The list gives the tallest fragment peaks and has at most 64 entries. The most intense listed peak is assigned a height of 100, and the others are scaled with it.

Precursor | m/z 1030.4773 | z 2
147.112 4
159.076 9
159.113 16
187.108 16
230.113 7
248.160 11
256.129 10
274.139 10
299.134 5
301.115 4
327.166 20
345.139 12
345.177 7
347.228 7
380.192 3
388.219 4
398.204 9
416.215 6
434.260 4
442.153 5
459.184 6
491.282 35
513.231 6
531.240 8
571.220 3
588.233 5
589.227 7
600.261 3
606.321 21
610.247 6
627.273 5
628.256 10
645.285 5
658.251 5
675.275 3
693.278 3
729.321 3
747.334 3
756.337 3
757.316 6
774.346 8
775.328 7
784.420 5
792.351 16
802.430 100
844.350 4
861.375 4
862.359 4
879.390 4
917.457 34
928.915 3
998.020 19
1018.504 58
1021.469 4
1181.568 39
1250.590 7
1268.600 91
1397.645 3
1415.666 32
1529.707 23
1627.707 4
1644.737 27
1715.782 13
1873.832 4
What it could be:
* SVSAADNFSYTDPVDGSVTK	very strong, 99%
Formula: C88H134N22O35
Calculated mass: 2058.9382 Da
Error: +0.9 ppm
Cleavages seen: 16 of 19
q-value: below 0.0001
Order not shown by the fragments: S1-V2, P13-D15
Ions assigned:
  147.112 y1
  159.076 SA internal
  159.113 a2
  187.108 b2
  230.113 SAA internal
  248.160 y2
  256.129 b3-H2O
  274.139 b3
  301.115 ADN internal
  327.166 b4-H2O
  345.139 SAAD internal
  345.177 b4
  347.228 y3
  388.219 a5
  398.204 b5-H2O
  416.215 b5
  434.260 y4
  491.282 y5
  513.231 b6-H2O
  531.240 b6
  627.273 b7-H2O
  628.256 b7-NH3
  645.285 b7
  774.346 b8-H2O
  775.328 b8-NH3
  784.420 y8-H2O
  792.351 b8
  802.430 y8
  861.375 b9-H2O
  862.359 b9-NH3
  879.390 b9
  917.457 y9
  928.915 y18-NH3++
  1018.504 y10
  1021.469 parent-H2O++
  1181.568 y11
  1250.590 y12-H2O
  1268.600 y12
  1397.645 y13-H2O
  1415.666 y13
  1529.707 y14
  1627.707 y15-NH3
  1644.737 y15
  1715.782 y16
  1873.832 y18

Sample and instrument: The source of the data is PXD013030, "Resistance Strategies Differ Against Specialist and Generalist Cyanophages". Experimental condition: organism: Synechococcus; treatment: cyanophage infection. Protease: trypsin. Mass spectrometer Q Exactive, fragmentation HCD.